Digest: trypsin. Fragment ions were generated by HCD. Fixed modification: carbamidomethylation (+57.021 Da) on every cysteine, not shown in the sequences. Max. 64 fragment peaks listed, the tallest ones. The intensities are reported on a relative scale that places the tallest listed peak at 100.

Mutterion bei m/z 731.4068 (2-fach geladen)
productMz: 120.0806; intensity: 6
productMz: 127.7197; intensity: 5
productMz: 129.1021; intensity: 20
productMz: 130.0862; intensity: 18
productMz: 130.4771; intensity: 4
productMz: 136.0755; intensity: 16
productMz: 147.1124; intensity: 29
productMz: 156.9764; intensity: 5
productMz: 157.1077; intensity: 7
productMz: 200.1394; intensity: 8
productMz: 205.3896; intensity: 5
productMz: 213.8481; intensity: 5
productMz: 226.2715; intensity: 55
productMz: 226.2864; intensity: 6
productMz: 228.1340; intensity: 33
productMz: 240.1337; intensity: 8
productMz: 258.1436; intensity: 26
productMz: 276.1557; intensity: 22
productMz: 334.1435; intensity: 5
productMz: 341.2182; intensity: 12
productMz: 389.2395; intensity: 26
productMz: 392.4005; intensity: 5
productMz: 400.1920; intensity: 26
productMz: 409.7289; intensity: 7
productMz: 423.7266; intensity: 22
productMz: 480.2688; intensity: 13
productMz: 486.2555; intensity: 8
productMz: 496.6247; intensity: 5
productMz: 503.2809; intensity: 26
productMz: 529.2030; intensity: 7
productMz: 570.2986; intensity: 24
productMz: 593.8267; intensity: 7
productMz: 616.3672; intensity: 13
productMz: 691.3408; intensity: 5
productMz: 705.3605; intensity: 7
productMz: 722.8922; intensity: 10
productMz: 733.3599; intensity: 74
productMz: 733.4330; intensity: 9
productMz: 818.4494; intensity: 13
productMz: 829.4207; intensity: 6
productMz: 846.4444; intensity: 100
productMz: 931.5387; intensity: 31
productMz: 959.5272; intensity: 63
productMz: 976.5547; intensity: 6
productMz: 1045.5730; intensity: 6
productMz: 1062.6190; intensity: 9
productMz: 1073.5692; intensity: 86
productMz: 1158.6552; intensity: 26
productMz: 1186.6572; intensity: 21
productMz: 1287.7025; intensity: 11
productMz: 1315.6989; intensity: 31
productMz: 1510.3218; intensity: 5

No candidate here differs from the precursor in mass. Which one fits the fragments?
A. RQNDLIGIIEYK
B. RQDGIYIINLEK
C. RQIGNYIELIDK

B

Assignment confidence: confident, 99%
Peak identities: b7 at 846.4444, b9 at 1073.5692, b6 at 733.3599, b8 at 959.5272, internal-IN at 228.1340, b11 at 1315.6989, a8 at 931.5387, y1 at 147.1124, y4 at 503.2809, b3 at 400.1920, y3 at 389.2395, a10 at 1158.6552, y2-H2O at 258.1436, b5 at 570.2986, y2 at 276.1557, b7^2+ at 423.7266, b10 at 1186.6572, y1-H2O at 129.1021, y1-NH3 at 130.0862, immonium Y at 136.0755, y5 at 616.3672, a7 at 818.4494, b8^2+ at 480.2688, internal-IIN at 341.2182, y11-H2O at 1287.7025, p-NH3^2+ at 722.8922, y9 at 1062.6190, internal-IN-CO at 200.1394, y4-NH3 at 486.2555, b10^2+ at 593.8267, a9 at 1045.5730, b7-NH3 at 829.4207